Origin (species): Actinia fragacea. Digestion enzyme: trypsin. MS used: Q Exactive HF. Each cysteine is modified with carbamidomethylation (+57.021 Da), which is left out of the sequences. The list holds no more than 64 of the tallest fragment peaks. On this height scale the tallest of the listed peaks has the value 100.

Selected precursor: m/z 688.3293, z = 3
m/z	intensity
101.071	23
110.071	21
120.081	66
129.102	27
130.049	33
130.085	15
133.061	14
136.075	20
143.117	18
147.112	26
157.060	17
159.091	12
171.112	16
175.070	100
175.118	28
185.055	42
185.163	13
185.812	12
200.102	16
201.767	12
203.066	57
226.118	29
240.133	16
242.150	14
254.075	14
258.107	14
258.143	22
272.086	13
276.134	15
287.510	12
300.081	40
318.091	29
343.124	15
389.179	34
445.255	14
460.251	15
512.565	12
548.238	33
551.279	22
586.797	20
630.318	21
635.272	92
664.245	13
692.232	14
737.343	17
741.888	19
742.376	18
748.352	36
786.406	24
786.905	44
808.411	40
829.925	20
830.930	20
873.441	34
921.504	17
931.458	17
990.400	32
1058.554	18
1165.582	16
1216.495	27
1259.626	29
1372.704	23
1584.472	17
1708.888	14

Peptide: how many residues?
The peptide is 19 residues long.

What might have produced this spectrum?
DSDSSAQLSNHLSGLFQEK
Confidence in the match: 0.99

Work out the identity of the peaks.
101.071 is immonium Q | 110.071 is immonium H | 120.081 is immonium F | 129.102 is y1-H2O | 130.085 is y1-NH3 | 143.117 is internal GL-CO | 147.112 is y1 | 171.112 is internal GL | 175.070 is a2 | 185.055 is b2-H2O | 200.102 is internal AQ | 203.066 is b2 | 242.150 is internal QL | 258.107 is internal QE | 258.143 is y2-H2O | 276.134 is internal FQ | 300.081 is b3-H2O | 318.091 is b3 | 551.279 is y4 | 586.797 is y10++ | 630.318 is y11++ | 741.888 is y13-H2O++ | 742.376 is y13-NH3++ | 786.406 is y14++ | 786.905 is y14++ 13C | 808.411 is y7 | 829.925 is y15++ | 873.441 is y16++ | 921.504 is y8 | 1058.554 is y9 | 1259.626 is y11 | 1372.704 is y12

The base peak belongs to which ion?
The signal at m/z 175.070 corresponds to a2, namely the first 2 residues (DS), charge 1+, minus CO.

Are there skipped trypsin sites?
No missed sites.